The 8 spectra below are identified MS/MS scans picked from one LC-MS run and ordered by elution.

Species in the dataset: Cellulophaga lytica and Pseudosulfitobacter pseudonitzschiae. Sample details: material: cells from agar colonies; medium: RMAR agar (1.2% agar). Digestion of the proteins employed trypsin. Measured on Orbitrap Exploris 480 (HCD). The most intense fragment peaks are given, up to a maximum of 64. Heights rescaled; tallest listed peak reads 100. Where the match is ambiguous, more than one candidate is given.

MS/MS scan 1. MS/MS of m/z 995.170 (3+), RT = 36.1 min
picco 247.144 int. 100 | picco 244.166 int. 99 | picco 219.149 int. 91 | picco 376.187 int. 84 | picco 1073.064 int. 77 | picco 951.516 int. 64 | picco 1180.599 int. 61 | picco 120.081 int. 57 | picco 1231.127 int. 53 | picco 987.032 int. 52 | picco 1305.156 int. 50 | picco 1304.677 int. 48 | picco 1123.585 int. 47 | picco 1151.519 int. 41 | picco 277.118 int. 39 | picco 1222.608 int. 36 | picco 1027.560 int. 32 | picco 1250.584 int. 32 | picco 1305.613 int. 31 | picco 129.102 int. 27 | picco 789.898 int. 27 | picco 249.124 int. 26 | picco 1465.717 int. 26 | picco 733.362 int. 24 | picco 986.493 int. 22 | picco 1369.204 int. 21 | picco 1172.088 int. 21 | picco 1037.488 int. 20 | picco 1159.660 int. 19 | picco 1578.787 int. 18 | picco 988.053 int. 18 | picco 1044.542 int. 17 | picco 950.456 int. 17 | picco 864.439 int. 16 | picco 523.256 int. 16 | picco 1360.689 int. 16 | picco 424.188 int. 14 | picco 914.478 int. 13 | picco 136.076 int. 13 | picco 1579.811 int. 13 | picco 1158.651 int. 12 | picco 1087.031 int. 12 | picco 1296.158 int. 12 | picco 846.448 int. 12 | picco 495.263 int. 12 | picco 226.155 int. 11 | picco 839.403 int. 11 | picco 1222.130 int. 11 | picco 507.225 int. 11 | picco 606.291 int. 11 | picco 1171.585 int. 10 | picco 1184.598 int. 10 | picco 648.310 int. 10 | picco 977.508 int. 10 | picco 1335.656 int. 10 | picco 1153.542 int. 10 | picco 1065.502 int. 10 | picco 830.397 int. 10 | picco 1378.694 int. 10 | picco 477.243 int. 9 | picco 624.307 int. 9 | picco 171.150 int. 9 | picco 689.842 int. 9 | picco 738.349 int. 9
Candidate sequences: {"VFEFTNTGDAPLIISKVNSSC[+71.0371]GC[+71.0371]TIPK": 0.90}
Fragment annotation: 120.081 imm F, 129.102 y1-H2O, 219.149 a2, 226.155 y2-H2O, 244.166 y2, 247.144 b2, 249.124 internal FT, 277.118 internal FE, 376.187 b3, 424.188 internal FEF, 495.263 a4, 523.256 b4, 606.291 b5-H2O, 624.307 b5, 689.842 y12²⁺, 733.362 y13²⁺, 738.349 b6, 789.898 y14²⁺, 839.403 b7, 846.448 y15²⁺, 950.456 y8, 951.516 y17²⁺, 987.032 y18²⁺, 1037.488 y9, 1044.542 y19²⁺, 1073.064 y20²⁺, 1123.585 y21²⁺, 1151.519 y10, 1171.585 y22-H2O²⁺, 1172.088 y22-NH3²⁺, 1180.599 y22²⁺, 1222.130 y23-H2O²⁺, 1222.608 y23-NH3²⁺, 1231.127 y23²⁺, 1250.584 y11, 1296.158 y24-NH3²⁺, 1304.677 y24²⁺, 1305.613 b24-NH3²⁺, 1360.689 y12-H2O, 1369.204 y25²⁺, 1378.694 y12, 1465.717 y13, 1578.787 y14

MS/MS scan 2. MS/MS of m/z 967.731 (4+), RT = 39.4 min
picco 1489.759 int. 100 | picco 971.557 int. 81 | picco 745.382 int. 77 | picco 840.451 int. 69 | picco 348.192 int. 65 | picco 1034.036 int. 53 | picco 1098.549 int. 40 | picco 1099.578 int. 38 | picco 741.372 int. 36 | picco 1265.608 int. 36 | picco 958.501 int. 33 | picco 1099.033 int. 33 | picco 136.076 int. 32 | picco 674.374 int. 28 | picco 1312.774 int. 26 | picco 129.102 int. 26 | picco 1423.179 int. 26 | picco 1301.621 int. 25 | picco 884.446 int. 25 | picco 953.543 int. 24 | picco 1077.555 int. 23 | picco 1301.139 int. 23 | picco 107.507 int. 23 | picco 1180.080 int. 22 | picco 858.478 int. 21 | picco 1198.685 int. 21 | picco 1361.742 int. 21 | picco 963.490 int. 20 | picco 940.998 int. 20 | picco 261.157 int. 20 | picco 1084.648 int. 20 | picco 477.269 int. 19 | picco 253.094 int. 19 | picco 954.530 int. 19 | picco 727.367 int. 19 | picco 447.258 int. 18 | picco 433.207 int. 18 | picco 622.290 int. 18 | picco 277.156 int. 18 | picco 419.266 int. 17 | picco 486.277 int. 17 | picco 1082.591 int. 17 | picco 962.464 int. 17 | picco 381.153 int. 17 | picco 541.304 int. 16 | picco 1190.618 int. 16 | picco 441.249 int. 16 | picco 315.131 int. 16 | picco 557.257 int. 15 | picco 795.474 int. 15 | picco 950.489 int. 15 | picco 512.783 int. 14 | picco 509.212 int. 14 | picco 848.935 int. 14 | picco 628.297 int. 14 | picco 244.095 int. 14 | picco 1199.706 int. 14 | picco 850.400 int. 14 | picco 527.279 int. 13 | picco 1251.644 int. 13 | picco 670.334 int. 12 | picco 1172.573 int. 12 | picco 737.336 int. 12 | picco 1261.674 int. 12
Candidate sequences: {"IGIEEGAAVLAGGEAGNYEGELADGYYVQPTVLKGDNK": 0.90}
Fragment annotation: 129.102 y1-H2O, 136.076 imm Y, 244.095 internal GGE, 261.157 y2, 315.131 internal AGGE, 433.207 y4, 477.269 y9-H2O²⁺, 486.277 y9²⁺, 541.304 y10-H2O²⁺, 670.334 b7, 674.374 y6, 741.372 b8, 840.451 b9, 848.935 y15²⁺, 884.446 y16²⁺, 940.998 y17²⁺, 953.543 b10, 954.530 y9-NH3, 963.490 precursor-NH3⁴⁺, 971.557 y9, 1034.036 y19²⁺, 1082.591 y10-NH3, 1098.549 y20²⁺, 1180.080 y21²⁺, 1198.685 y11, 1265.608 y23²⁺, 1301.139 y24²⁺, 1361.742 y12
Probable second peptide in the scan: LYAVPMAIEESSVVAAASK, charge 2, m/z 968.51; its peaks: 277.156 b2, 348.192 b3, 447.258 y5, 1077.555 y11, 1261.674 y13, 1489.759 b14

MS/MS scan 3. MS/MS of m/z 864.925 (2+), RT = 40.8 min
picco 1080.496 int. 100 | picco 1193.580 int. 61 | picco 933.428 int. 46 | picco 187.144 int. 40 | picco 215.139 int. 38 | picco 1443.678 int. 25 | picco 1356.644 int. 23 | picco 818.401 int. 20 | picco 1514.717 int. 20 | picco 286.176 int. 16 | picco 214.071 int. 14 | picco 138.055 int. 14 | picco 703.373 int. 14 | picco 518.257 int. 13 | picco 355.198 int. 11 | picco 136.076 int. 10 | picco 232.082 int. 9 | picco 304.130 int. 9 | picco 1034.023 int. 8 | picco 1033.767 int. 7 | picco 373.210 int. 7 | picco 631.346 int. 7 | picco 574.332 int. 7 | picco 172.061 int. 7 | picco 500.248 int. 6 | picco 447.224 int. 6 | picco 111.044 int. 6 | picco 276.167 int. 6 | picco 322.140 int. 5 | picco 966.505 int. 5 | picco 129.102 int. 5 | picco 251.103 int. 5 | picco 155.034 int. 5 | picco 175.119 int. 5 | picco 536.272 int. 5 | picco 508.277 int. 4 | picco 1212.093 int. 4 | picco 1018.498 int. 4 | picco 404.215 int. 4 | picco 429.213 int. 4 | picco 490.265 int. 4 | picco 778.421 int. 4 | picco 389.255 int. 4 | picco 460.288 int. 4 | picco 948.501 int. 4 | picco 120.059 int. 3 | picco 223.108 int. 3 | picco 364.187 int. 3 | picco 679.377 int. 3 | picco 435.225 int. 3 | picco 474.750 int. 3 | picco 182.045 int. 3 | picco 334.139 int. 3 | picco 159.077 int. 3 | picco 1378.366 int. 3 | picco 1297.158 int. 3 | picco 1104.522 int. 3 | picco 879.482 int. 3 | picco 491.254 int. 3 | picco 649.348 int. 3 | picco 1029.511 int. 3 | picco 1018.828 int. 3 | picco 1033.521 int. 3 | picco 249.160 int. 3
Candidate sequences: {"TLASYLFDDENALTR": 0.99}
Fragment annotation: 136.076 imm Y, 159.077 internal AS, 175.119 y1, 187.144 a2, 215.139 b2, 223.108 internal SY-CO, 251.103 internal SY, 276.167 y2, 286.176 b3, 304.130 internal ASY-H2O, 322.140 internal ASY, 355.198 b4-H2O, 364.187 internal SYL, 373.210 b4, 389.255 y3, 435.225 internal LASY, 460.288 y4, 508.277 a5, 518.257 b5-H2O, 536.272 b5, 574.332 y5, 631.346 b6-H2O, 703.373 y6, 778.421 b7-H2O, 818.401 y7, 933.428 y8, 1080.496 y9, 1193.580 y10, 1356.644 y11, 1443.678 y12, 1514.717 y13

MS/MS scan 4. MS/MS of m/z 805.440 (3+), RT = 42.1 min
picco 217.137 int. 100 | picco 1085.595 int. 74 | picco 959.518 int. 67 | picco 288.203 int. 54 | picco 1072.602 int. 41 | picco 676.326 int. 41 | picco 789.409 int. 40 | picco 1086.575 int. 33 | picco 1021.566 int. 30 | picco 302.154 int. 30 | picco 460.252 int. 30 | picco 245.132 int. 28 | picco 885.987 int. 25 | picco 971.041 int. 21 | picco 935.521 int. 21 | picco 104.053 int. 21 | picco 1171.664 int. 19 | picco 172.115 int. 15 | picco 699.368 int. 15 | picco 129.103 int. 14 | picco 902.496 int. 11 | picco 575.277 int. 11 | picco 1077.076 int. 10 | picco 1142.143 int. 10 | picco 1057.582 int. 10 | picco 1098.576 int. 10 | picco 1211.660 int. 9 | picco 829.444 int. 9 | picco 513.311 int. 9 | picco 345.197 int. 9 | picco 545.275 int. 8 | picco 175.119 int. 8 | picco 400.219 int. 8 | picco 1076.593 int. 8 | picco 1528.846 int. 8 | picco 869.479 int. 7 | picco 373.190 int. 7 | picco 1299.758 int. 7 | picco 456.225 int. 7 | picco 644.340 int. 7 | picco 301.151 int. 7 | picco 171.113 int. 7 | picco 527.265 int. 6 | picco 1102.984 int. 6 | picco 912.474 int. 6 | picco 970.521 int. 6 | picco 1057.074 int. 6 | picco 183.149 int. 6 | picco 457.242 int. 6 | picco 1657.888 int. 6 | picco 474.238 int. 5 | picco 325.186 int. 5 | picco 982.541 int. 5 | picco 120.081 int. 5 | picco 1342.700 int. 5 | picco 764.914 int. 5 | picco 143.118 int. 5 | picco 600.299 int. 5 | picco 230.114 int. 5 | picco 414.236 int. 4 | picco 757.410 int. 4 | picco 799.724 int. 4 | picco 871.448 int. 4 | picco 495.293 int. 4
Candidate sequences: {"MLGATAVLENDKVIGIITDGDIR": 0.99}
Fragment annotation: 104.053 imm M, 143.118 internal LG-CO, 171.113 internal LG, 175.119 y1, 217.137 a2, 230.114 internal GAT, 245.132 b2, 288.203 y2, 301.151 internal GATA, 302.154 b3, 345.197 a4, 373.190 b4, 456.225 b5-H2O, 457.242 internal NDKV, 460.252 y4, 474.238 b5, 527.265 b6-H2O, 545.275 b6, 575.277 y5, 644.340 b7, 676.326 y6, 764.914 y14²⁺, 789.409 y7, 829.444 y15²⁺, 885.987 y16²⁺, 902.496 y8, 935.521 y17²⁺, 959.518 y9, 971.041 y18²⁺, 1021.566 y19²⁺, 1057.074 y20²⁺, 1057.582 y20²⁺+i, 1072.602 y10, 1076.593 y21-H2O²⁺, 1077.076 y21-NH3²⁺, 1085.595 y21²⁺, 1142.143 y22²⁺, 1171.664 y11, 1299.758 y12, 1342.700 b13, 1528.846 y14, 1657.888 y15

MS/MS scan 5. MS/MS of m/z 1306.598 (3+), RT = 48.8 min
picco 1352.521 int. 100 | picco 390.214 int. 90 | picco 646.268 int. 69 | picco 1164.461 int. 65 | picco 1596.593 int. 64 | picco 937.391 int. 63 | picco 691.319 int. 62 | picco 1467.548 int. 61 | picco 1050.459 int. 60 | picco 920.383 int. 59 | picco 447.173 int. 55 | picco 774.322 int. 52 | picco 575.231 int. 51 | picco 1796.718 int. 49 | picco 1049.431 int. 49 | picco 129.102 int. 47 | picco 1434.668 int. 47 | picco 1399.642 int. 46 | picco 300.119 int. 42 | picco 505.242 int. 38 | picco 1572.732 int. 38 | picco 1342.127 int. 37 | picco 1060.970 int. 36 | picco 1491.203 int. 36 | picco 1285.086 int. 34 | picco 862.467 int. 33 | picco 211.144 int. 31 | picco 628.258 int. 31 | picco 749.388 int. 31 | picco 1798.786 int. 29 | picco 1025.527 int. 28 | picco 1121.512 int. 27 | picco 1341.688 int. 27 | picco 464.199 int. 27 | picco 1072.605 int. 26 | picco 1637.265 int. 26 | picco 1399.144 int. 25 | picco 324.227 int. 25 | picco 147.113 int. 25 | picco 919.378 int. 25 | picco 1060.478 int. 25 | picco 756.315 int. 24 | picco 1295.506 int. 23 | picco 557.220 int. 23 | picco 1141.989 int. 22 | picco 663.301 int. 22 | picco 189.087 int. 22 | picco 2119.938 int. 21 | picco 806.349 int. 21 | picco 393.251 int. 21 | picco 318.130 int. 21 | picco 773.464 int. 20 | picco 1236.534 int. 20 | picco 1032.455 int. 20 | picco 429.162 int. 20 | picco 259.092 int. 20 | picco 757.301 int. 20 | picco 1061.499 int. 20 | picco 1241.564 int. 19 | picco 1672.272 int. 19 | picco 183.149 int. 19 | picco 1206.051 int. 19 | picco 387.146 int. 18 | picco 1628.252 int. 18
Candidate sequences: {"TSEEQAQYLADLSAKYPIISIEDGMDENDWDGWK": 0.99}
Fragment annotation: 129.102 y1-H2O, 147.113 y1, 183.149 internal PI-CO, 189.087 b2, 211.144 internal PI, 259.092 internal EE, 300.119 b3-H2O, 318.130 b3, 324.227 internal PII, 390.214 y3, 429.162 b4-H2O, 447.173 b4, 505.242 y4, 557.220 b5-H2O, 575.231 b5, 628.258 b6-H2O, 646.268 b6, 691.319 y5, 756.315 b7-H2O, 757.301 b7-NH3, 774.322 b7, 806.349 y6, 919.378 b8-H2O, 920.383 y7, 937.391 b8, 1032.455 b9-H2O, 1049.431 y8, 1060.478 y18²⁺, 1121.512 b10, 1141.989 y19²⁺, 1164.461 y9, 1206.051 y20²⁺, 1236.534 b11, 1241.564 y21²⁺, 1285.086 y22²⁺, 1295.506 y10, 1352.521 y11, 1399.144 y24²⁺, 1399.642 y24²⁺+i, 1434.668 y25²⁺, 1467.548 y12, 1491.203 y26²⁺, 1572.732 y27²⁺, 1596.593 y13, 1628.252 y28-NH3²⁺, 1672.272 y29²⁺, 1796.718 y15, 2119.938 y18

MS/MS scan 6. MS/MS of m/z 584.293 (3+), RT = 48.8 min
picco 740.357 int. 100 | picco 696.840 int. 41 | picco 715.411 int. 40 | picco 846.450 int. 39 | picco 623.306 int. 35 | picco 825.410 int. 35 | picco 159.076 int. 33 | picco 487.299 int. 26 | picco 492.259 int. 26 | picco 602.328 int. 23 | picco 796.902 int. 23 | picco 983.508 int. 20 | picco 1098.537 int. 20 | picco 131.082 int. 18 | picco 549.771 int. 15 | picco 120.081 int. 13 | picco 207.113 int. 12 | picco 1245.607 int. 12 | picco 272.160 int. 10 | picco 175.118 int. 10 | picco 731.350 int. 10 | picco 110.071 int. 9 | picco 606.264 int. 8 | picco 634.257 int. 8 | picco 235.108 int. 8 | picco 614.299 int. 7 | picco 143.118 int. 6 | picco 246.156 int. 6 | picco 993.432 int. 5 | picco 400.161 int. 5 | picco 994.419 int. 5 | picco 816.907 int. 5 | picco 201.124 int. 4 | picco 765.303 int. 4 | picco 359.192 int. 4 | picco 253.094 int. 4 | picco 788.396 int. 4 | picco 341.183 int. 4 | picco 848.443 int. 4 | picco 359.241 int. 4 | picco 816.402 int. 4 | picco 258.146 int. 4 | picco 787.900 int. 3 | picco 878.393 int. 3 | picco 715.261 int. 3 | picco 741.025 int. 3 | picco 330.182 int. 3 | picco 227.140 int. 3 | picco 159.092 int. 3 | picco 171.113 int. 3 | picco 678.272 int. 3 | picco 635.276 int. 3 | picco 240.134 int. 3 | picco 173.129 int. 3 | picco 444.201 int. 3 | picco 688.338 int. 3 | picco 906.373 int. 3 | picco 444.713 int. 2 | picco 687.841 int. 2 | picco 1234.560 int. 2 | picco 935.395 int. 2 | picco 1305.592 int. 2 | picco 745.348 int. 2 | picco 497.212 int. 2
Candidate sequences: {"TGLSFFDHMLDQLAR": 0.99}
Fragment annotation: 110.071 imm H, 120.081 imm F, 131.082 a2, 143.118 internal GL-CO, 159.076 b2, 171.113 internal GL, 173.129 internal LS-CO, 175.118 y1, 201.124 internal LS, 207.113 internal SF-CO, 235.108 internal SF, 240.134 internal GLS-H2O, 246.156 y2, 253.094 internal DH, 258.146 internal GLS, 272.160 b3, 341.183 b4-H2O, 359.192 b4, 359.241 y3, 400.161 internal FDH, 444.201 b8-H2O²⁺, 487.299 y4, 492.259 y8²⁺, 549.771 y9²⁺, 602.328 y5, 614.299 y10-H2O²⁺, 623.306 y10²⁺, 687.841 y11-H2O²⁺, 688.338 y11-H2O²⁺+i, 696.840 y11²⁺, 715.411 y6, 731.350 y12-H2O²⁺, 740.357 y12²⁺, 787.900 y13-H2O²⁺, 788.396 y13-H2O²⁺+i, 796.902 y13²⁺, 816.402 y14-H2O²⁺, 816.907 y14-H2O²⁺+i, 825.410 y14²⁺, 846.450 y7, 983.508 y8, 1098.537 y9, 1245.607 y10

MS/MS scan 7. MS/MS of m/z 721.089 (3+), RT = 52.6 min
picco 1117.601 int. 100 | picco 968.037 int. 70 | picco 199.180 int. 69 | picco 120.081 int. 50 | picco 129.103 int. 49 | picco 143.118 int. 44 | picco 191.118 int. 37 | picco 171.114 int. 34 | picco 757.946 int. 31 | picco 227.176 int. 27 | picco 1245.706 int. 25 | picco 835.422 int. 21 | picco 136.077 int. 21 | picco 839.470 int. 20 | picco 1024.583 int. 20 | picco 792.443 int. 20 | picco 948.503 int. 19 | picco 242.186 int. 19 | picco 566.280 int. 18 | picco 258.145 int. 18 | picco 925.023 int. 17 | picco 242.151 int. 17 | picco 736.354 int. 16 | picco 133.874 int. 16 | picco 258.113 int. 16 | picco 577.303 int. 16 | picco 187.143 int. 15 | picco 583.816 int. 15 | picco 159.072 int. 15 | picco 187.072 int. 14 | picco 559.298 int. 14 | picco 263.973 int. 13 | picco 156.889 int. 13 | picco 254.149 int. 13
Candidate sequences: {"ILSGLYGVLKPLDLIMPYR": 0.90}
Fragment annotation: 136.077 imm Y, 143.118 internal GL-CO, 171.114 internal GL, 199.180 a2, 227.176 b2, 242.186 internal LK, 258.145 internal LSG, 559.298 y9²⁺, 566.280 y4, 757.946 y13²⁺, 792.443 y6, 839.470 y14²⁺, 968.037 y17²⁺, 1024.583 y18²⁺, 1117.601 y9, 1245.706 y10

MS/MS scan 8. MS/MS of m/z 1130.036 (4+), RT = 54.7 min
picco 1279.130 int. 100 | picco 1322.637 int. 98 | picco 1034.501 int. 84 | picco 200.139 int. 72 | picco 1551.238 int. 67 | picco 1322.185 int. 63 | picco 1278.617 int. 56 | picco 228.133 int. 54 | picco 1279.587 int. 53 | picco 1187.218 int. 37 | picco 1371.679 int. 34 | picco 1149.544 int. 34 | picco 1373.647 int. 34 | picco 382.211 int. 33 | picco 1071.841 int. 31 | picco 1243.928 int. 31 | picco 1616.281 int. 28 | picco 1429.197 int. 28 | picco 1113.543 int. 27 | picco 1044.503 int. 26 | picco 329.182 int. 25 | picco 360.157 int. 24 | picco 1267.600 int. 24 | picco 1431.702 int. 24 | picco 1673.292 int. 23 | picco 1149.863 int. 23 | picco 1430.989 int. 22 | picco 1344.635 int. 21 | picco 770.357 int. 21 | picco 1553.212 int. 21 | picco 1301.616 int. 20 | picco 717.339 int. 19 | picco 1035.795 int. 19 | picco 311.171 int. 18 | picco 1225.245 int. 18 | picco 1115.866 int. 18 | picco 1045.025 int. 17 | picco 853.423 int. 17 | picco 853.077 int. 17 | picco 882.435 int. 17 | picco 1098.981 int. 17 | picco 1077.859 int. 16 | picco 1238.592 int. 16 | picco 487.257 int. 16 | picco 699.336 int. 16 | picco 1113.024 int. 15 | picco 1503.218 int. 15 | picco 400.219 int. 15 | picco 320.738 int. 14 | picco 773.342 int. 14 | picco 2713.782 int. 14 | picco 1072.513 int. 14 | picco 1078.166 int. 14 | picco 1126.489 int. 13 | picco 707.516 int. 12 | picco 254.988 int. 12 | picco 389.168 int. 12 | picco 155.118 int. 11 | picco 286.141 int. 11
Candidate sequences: {"NITASETAGIDVDEPFDVSPYAHAMFQYFLRNPISQEMGR": 0.90}
Fragment annotation: 200.139 a2, 228.133 b2, 286.141 internal GID, 311.171 b3-H2O, 329.182 b3, 360.157 internal PFD, 382.211 b4-H2O, 389.168 internal TASE, 400.219 b4, 487.257 b5, 699.336 b7-H2O, 717.339 b7, 770.357 b8-H2O, 1034.501 y26³⁺, 1044.503 y17²⁺, 1113.024 y18²⁺, 1115.866 y28³⁺, 1187.218 y30³⁺, 1243.928 y32³⁺, 1267.600 y33³⁺, 1278.617 y21²⁺, 1279.130 y21²⁺+i, 1371.679 y23²⁺, 1429.197 y24²⁺, 1551.238 y26²⁺, 1673.292 y28²⁺